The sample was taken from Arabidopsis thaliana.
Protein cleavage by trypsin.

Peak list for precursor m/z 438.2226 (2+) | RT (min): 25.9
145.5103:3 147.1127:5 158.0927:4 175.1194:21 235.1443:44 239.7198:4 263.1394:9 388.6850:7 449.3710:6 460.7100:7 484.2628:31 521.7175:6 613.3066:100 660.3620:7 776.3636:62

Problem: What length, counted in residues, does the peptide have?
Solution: It contains 7 residues.

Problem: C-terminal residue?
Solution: Arginine, written R.

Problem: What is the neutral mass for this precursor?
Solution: Result 874.431 Da; calc: (m/z − 1.00728) × 2.

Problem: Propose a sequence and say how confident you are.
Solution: VYETHAR
Confidence: 0.99

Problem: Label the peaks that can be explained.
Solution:
158.0927	y1-NH3
175.1194	y1
235.1443	a2
263.1394	b2
388.6850	y6++
484.2628	y4
613.3066	y5
776.3636	y6